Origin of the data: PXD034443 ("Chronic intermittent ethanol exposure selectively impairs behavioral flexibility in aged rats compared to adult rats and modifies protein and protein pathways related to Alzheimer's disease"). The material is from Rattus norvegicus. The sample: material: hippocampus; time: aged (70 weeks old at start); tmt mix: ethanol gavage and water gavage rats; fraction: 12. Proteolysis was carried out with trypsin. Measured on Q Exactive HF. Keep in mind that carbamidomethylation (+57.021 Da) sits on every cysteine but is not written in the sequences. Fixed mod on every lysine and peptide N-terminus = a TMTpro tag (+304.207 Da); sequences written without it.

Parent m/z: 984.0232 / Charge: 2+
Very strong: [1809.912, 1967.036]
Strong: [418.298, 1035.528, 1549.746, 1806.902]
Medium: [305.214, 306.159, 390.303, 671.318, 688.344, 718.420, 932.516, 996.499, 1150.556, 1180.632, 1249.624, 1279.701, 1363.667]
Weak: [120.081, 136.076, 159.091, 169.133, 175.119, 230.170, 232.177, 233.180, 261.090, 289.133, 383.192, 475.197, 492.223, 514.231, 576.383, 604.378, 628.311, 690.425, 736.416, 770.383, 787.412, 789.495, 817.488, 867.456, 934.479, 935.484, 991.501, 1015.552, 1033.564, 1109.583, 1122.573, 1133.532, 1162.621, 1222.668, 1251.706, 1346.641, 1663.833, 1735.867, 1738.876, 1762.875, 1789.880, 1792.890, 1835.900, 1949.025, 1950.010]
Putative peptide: LWNVDTFVPVGEMR
Match confidence: firm, 99%
Molecular formula: C84[13C]7H140N20[15N]2O24S | Precursor error: +0.6 ppm | Cleavages seen: 11 of 13 | Protein's organism: Rattus norvegicus | Observed mass: 1966.032 Da
What each peak is: 175.119 is y1, 306.159 is y2, 492.223 is y4, 688.344 is y6, 787.412 is y7, 934.479 is y8, 1035.528 is y9, 1150.556 is y10, 1249.624 is y11, 1363.667 is y12, 1549.746 is y13, 418.298 is b1, 604.378 is b2, 718.420 is b3, 817.488 is b4, 932.516 is b5, 1033.564 is b6, 1180.632 is b7, 1279.701 is b8, 289.133 is y2-NH3, 475.197 is y4-NH3, 671.318 is y6-NH3, 770.383 is y7-NH3, 1133.532 is y10-NH3, 1346.641 is y12-NH3, 1015.552 is b6-H2O, 1162.621 is b7-H2O, 390.303 is a1, 576.383 is a2, 690.425 is a3, 789.495 is a4, 1251.706 is a8, 1967.036 is p, 261.090 is internal EM, 383.192 is internal PVGE, 514.231 is internal PVGEM, 120.081 is imm(F), 159.091 is imm(W), 305.214 is whole tag, 935.484 is y8 isotope